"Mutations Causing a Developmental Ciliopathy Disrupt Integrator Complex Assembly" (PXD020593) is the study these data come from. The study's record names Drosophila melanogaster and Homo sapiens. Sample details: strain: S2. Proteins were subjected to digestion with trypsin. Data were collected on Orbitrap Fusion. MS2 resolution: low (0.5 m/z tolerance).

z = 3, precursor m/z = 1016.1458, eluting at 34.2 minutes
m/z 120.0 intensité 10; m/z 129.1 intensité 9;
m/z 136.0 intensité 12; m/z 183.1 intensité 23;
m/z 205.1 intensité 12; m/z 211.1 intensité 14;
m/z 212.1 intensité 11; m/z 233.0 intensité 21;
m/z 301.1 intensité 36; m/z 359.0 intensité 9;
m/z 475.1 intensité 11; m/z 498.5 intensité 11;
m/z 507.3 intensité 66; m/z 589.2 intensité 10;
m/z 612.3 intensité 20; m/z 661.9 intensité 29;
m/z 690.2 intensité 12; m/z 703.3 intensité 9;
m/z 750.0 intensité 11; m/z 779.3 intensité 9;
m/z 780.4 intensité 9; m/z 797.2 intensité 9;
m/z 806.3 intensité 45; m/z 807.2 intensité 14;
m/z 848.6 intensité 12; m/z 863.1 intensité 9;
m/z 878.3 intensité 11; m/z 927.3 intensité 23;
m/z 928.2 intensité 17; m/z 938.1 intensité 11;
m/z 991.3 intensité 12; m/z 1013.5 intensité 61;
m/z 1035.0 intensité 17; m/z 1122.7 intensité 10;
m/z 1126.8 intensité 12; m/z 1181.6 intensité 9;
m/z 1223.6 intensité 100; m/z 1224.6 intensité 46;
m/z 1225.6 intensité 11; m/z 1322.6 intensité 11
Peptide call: TMLEDC[+57.0215]GMEDDENAIVPLPNVNSTILR
Probability: 90%
Modified residues: carbamidomethylation on C6
Chemical formula: C126H208N34O47S3
Theoretical neutral mass: 3045.4093 Da
Mass error: +2.0 ppm
Explained intensity: 59%
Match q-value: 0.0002
Protein: GEO01111p1 (SkpA, O77430)
Location: 29-55
Peak annotations:
m/z 120.0 intensité 10 = none; m/z 129.1 intensité 9 = none;
m/z 136.0 intensité 12 = none; m/z 183.1 intensité 23 = none;
m/z 205.1 intensité 12 = none; m/z 211.1 intensité 14 = none;
m/z 212.1 intensité 11 = none; m/z 233.0 intensité 21 = b2;
m/z 301.1 intensité 36 = none; m/z 359.0 intensité 9 = none;
m/z 475.1 intensité 11 = b4; m/z 498.5 intensité 11 = none;
m/z 507.3 intensité 66 = y9++; m/z 589.2 intensité 10 = y5;
m/z 612.3 intensité 20 = y11++; m/z 661.9 intensité 29 = y12++;
m/z 690.2 intensité 12 = none; m/z 703.3 intensité 9 = y6;
m/z 750.0 intensité 11 = none; m/z 779.3 intensité 9 = none;
m/z 780.4 intensité 9 = none; m/z 797.2 intensité 9 = b14-H2O++;
m/z 806.3 intensité 45 = b14++; m/z 807.2 intensité 14 = none;
m/z 848.6 intensité 12 = none; m/z 863.1 intensité 9 = b15++;
m/z 878.3 intensité 11 = none; m/z 927.3 intensité 23 = none;
m/z 928.2 intensité 17 = none; m/z 938.1 intensité 11 = b8;
m/z 991.3 intensité 12 = none; m/z 1013.5 intensité 61 = y9;
m/z 1035.0 intensité 17 = none; m/z 1122.7 intensité 10 = b20++;
m/z 1126.8 intensité 12 = none; m/z 1181.6 intensité 9 = none;
m/z 1223.6 intensité 100 = y11; m/z 1224.6 intensité 46 = y11 isotope;
m/z 1225.6 intensité 11 = none; m/z 1322.6 intensité 11 = y12